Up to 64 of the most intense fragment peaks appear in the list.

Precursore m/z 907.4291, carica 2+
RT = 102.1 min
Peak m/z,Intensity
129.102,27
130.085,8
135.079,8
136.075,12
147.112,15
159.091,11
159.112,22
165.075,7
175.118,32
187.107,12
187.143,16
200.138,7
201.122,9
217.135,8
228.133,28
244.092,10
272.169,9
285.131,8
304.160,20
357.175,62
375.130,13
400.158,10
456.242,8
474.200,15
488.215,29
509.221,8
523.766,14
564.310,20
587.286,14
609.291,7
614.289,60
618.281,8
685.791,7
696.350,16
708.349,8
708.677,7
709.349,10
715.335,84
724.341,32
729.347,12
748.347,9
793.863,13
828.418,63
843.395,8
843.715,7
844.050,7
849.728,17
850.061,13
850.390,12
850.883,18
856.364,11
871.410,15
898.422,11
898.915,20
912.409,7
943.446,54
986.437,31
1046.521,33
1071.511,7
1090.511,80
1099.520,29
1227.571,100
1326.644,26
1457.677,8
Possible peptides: {"INEMVHFDLPGQEER": "firm, 99%"}
Mods: none
Formula: C78H120N22O26S
Calculated mass: 1812.8465 Da
Error: -1.6 ppm
Backbone bonds with an ion: 12 of 14
Protein match: ATPase family AAA domain-containing protein 3A (ATAD3A, Q9NVI7)
Position in protein: 467-481
Neutral mass: 1812.844 Da
Order not fixed by the main ion series: G11-E13
Peak assignments:
m/z 1227.57: y10
m/z 715.34: y6
m/z 1090.51: y9
m/z 828.42: y7
m/z 357.18: b3
m/z 614.29: y10^2+
m/z 943.45: y8
m/z 724.34: b6
m/z 175.12: y1
m/z 986.44: b8
m/z 488.22: b4
m/z 1099.52: b9
m/z 228.13: b2
m/z 1326.64: y11
m/z 898.92: p-NH3^2+
m/z 304.16: y2
m/z 850.88: y14^2+
m/z 696.35: a6
m/z 474.20: internal NEMV
m/z 871.41: b7
m/z 587.29: b5
m/z 793.86: y13^2+
m/z 375.13: internal NEM
m/z 729.35: y12^2+
m/z 898.42: p-H2O^2+
m/z 400.16: internal HFD
m/z 244.09: internal NE
m/z 285.13: internal HF
m/z 618.28: y5
m/z 1457.68: y12
m/z 200.14: a2

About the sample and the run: Organisms in this study: Homo sapiens and Mus musculus. Digestion: trypsin. For these measurements the instrument was Q Exactive.